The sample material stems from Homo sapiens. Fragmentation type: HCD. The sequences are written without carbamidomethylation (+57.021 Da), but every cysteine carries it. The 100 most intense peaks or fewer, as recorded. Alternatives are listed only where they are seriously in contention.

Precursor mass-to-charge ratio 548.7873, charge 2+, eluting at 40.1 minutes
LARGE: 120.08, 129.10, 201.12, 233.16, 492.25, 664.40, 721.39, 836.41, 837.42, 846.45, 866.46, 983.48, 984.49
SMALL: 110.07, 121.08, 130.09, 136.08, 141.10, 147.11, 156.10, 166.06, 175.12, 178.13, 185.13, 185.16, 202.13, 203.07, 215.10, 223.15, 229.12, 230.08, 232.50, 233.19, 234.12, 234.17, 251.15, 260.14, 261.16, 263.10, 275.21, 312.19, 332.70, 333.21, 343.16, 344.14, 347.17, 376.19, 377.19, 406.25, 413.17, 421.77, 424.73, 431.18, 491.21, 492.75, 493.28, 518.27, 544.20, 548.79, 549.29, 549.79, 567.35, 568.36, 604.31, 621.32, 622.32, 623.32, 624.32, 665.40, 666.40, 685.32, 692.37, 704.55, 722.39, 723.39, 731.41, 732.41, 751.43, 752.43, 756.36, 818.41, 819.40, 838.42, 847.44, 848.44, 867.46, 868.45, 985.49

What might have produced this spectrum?
IFDVESMKK
Confidence in the match: firm, 99%

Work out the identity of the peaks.
| m/z | ion |
|---|---|
| 120.08 | immonium F |
| 121.08 | immonium F 13C |
| 129.10 | y(1)-H2O |
| 130.09 | y(1)-NH3 |
| 147.11 | y(1) |
| 201.12 | int(VE-CO) |
| 202.13 | int(VE-CO) 13C |
| 215.10 | int(DV) |
| 229.12 | int(VE) |
| 233.16 | a(2) |
| 234.17 | a(2) 13C |
| 260.14 | int(MK) |
| 261.16 | b(2) |
| 263.10 | int(FD) |
| 275.21 | y(2) |
| 344.14 | int(DVE) |
| 347.17 | int(SMK) |
| 376.19 | b(3) |
| 377.19 | b(3) 13C |
| 406.25 | y(3) |
| 431.18 | int(DVES) |
| 491.21 | int(FDVE) |
| 493.28 | y(4) |
| 548.79 | precursor^2 |
| 549.29 | precursor^2 13C |
| 549.79 | precursor^2 13C2 |
| 622.32 | y(5) |
| 623.32 | y(5) 13C |
| 624.32 | y(5) 13C2 |
| 721.39 | y(6) |
| 722.39 | y(6) 13C |
| 723.39 | y(6) 13C2 |
| 818.41 | y(7)-H2O |
| 836.41 | y(7) |
| 837.42 | y(7) 13C |
| 838.42 | y(7) 13C2 |
| 983.48 | y(8) |
| 984.49 | y(8) 13C |
| 985.49 | y(8) 13C2 |